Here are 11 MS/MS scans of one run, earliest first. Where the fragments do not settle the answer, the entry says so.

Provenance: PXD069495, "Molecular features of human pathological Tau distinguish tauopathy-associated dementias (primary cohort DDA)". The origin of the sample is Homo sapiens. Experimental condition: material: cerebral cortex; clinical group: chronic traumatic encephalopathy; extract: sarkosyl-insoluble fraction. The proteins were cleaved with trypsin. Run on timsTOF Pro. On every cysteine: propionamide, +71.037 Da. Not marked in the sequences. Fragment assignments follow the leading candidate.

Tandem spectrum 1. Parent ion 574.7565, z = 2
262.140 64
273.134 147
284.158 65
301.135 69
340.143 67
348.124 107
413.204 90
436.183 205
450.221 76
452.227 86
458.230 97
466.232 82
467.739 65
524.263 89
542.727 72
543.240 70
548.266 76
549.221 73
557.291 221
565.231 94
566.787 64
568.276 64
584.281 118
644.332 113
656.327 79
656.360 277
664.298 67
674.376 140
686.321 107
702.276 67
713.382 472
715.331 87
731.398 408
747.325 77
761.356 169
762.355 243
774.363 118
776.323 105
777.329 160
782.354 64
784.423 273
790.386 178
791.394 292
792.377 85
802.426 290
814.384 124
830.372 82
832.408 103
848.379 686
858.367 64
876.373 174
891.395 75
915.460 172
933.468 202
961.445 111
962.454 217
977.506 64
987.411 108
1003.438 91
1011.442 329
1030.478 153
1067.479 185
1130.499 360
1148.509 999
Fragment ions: y2 (262.140), a2 (273.134), b2 (301.135), y3 (436.183), y4 (565.231), b5 (584.281), y5 (664.298), y6 (761.356), y7-18 (830.372), y7 (848.379), y8 (1011.442), parent (1148.509)
Peptide matches:
1. HYSPVECDK (confidence 99%)
Mass error: +1.4 ppm
Bond coverage: 7 of 8

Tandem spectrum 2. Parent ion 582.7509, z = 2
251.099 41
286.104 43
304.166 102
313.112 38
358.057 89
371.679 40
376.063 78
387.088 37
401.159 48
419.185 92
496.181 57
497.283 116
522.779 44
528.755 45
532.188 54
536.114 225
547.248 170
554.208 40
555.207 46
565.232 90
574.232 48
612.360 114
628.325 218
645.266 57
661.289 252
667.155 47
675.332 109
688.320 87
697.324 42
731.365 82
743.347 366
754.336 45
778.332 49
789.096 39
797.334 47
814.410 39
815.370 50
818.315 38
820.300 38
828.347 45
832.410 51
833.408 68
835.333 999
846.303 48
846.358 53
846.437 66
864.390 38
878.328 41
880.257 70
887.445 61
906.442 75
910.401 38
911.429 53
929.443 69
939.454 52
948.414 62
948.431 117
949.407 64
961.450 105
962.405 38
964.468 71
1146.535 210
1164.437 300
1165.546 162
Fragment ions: y2 (304.166), y3 (419.185), y4 (547.248), parent-17(2+) (574.232), y5 (661.289), y6-17 (818.315), y6 (835.333), y7 (948.414)
Peptide matches:
1. DTICNQDER (confidence 99%)
Mass error: -0.4 ppm
Bond coverage: 6 of 8

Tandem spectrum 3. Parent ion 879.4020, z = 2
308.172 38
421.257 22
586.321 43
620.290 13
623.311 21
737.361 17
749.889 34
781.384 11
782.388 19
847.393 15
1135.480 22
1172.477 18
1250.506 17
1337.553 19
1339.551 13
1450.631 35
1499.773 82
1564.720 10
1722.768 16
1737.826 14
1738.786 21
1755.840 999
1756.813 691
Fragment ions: b3 (308.172), b4 (421.257), y6 (586.321), b6 (623.311), b8 (737.361), y8 (847.393), y11 (1135.480), b11 (1172.477), y12 (1250.506), y13 (1337.553), y14 (1450.631)
Peptide matches:
1. GHIISDGGCSCPGDVAK (confidence 90%)
Mass error: +1.2 ppm
Bond coverage: 7 of 16

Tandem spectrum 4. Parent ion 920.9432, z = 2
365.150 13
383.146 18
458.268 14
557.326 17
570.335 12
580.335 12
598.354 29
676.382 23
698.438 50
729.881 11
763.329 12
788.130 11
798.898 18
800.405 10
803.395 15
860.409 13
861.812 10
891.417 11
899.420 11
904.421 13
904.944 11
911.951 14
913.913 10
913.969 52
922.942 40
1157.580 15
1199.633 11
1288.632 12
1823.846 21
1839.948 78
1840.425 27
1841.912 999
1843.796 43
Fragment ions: b3 (383.146), y5 (570.335), y6 (698.438), y13(2+) (729.881), parent-18(2+) (911.951), y11 (1199.633)
Peptide matches:
1. NMHQMTDGLDKPGQIR (confidence 90%)
Mass error: -0.1 ppm
Bond coverage: 4 of 15

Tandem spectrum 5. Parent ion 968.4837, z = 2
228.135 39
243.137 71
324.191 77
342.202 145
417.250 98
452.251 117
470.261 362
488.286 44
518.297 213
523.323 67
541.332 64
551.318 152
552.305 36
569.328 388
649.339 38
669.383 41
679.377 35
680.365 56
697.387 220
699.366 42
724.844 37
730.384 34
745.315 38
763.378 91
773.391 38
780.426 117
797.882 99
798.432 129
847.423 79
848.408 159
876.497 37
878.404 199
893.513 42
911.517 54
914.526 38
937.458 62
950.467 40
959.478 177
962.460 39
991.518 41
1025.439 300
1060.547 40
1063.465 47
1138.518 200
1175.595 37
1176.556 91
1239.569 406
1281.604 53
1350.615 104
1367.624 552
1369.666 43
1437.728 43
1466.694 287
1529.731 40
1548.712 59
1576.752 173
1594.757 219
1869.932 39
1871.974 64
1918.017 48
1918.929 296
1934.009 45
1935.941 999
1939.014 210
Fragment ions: internal-VQ (228.135), b2 (243.137), b3-18 (324.191), b3 (342.202), y3 (417.250), b4-18 (452.251), b4 (470.261), y4 (518.297), a5 (541.332), b5-18 (551.318), b5-17 (552.305), b5 (569.328), y5 (649.339), b6-18 (679.377), b6-17 (680.365), b6 (697.387), y12-18(2+) (724.844), y6 (763.378), b7-18 (780.426), y13(2+) (797.882), b7 (798.432), y14(2+) (847.423), y7 (878.404), b8-18 (893.513), b8 (911.517), parent-18(2+) (959.478), y8 (1025.439), y9 (1138.518), y10 (1239.569), y11-17 (1350.615), y11 (1367.624), y12 (1466.694), y13-18 (1576.752), y13 (1594.757), parent (1935.941)
Peptide matches:
1. ELVQVQTLM[Oxidation]DNMTLER (confidence 99%)
Mass error: +4.5 ppm
Bond coverage: 12 of 15

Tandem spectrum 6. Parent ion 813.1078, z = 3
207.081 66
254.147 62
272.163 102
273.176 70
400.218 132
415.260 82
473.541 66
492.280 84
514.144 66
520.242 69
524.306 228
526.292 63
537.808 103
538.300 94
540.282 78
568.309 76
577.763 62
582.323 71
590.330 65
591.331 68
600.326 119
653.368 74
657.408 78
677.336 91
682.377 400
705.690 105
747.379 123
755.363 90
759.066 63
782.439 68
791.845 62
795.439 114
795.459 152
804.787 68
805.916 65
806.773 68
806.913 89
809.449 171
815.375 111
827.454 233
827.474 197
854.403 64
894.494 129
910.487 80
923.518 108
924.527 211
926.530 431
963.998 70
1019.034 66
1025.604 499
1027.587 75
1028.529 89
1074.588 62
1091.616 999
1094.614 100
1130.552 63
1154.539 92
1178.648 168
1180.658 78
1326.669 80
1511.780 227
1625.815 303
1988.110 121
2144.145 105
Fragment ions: b3-18 (254.147), b3 (272.163), internal-SALQ (400.218), y4 (524.306), internal-PAQLGT (568.309), b6-18 (582.323), b6 (600.326), b7-18 (653.368), y6 (682.377), y14-18(2+) (747.379), y7 (795.459), y15(2+) (805.916), b9-18 (809.449), b9 (827.454), y18-18(2+) (910.487), y8 (923.518), b10 (926.530), b11 (1025.604), y10-17 (1074.588), y10 (1091.616), b12-18 (1094.614), y11 (1178.648), y14 (1511.780), b17-17 (1625.815)
Peptide matches:
1. ISALQSAGVVVSM[Oxidation]SPAQLGTTIYK (confidence 90%)
Mass error: +3.3 ppm
Bond coverage: 11 of 23

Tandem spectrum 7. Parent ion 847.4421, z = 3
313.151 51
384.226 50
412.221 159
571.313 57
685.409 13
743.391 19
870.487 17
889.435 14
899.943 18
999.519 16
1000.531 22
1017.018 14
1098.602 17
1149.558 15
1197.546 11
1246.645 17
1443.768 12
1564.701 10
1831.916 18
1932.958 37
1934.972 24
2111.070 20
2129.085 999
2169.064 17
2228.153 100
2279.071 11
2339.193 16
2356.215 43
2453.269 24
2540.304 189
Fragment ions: b3 (313.151), a4 (384.226), b4 (412.221), y19(3+) (743.391), y12 (1443.768), y15 (1831.916), y16 (1932.958), y18-18 (2111.070), y18 (2129.085), y19 (2228.153), y20-17 (2339.193), y20 (2356.215), y21 (2453.269), parent (2540.304)
Peptide matches:
1. SPQVPVTCVDVFRPSNPWELAK (confidence 90%)
Mass error: +6.0 ppm
Bond coverage: 7 of 21

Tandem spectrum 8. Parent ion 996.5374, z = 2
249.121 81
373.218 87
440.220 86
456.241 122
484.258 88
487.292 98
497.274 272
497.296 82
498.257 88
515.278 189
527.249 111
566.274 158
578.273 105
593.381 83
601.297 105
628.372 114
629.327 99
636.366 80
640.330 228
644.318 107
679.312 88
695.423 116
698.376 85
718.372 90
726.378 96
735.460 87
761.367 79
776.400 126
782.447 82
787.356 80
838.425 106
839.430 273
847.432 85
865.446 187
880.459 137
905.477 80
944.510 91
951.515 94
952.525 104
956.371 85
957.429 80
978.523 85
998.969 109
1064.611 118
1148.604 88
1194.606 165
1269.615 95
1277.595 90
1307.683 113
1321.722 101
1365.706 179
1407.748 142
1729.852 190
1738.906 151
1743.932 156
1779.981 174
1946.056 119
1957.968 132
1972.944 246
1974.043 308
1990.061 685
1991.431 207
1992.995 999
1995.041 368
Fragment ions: b5-18 (497.274), b5-17 (498.257), b5 (515.278), y5 (578.273), b6 (628.372), y7 (838.425), y8 (951.515), y8 isotope (952.525), y9 (1064.611)
Peptide matches:
1. QATTIIADNIIFLSDQTK (confidence 90%)
Mass error: +1.4 ppm
Bond coverage: 6 of 17

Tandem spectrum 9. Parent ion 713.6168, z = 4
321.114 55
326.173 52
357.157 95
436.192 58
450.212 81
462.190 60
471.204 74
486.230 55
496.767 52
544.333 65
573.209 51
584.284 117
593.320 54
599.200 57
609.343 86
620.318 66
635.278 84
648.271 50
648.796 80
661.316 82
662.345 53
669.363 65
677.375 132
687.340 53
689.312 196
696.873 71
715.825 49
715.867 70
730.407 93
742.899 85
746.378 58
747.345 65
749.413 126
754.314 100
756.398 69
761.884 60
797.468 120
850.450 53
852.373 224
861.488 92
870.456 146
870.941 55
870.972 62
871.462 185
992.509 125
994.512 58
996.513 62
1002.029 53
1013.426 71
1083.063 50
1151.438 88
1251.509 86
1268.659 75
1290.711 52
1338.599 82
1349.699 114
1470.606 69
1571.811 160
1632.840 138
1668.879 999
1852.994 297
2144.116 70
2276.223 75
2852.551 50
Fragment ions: internal-PLD (326.173), internal-PSGHG (436.192), y8(2+) (496.767), a5 (661.316), b5 (689.312), y13(2+) (742.899), b6 (852.373), y16(2+) (870.456), y8 (992.509), y11 (1290.711), y14 (1571.811), y15 (1668.879), y17 (1852.994), y20 (2276.223)
Peptide matches:
1. VQCCLYFIAPSGHGLKPLDIEFMK (confidence 90%)
Mass error: +3.9 ppm
Bond coverage: 10 of 23

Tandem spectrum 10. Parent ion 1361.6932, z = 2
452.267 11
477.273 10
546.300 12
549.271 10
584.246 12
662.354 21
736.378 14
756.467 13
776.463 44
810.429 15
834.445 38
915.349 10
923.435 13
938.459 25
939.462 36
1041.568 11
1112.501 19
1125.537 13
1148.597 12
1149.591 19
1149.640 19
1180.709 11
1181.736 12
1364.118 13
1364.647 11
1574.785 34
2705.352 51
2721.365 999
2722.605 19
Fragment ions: y4 (549.271), y5 (662.354), y7 (834.445), b7 (938.459), b9 (1148.597), y13 (1574.785)
Peptide matches:
1. YLLQYQEPIPCEQLVTALCDIK (confidence 60%)

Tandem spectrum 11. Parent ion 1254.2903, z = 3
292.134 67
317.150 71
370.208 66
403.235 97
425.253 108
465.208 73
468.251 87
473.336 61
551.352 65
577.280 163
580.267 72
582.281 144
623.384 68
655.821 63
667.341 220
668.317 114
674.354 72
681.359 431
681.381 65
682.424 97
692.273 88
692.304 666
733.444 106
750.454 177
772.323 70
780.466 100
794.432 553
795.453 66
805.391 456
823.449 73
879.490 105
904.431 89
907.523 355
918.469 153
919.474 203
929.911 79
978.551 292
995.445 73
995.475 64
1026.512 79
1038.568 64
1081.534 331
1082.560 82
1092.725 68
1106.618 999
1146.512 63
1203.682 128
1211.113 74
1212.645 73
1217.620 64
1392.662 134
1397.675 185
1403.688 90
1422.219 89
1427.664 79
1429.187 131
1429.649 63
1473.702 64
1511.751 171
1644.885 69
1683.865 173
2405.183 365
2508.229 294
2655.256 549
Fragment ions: y3 (403.235), internal-PGAVLL (551.352), y4 (577.280), b6 (582.281), y10(2+) (655.821), b7 (681.359), y5 (692.304), b8 (794.432), y6 (805.391), b9 (907.523), y7 (918.469), b10 (978.551), y8 (1081.534), b11 (1106.618), b12 (1203.682), y11 (1397.675), y26(2+) (1427.664), b17 (1644.885), y24 (2655.256)
Peptide matches:
1. VQEPGAVLLAQPGEALAEASGDFISTQYILDCVER (confidence 90%)
Mass error: -4.6 ppm
Bond coverage: 16 of 34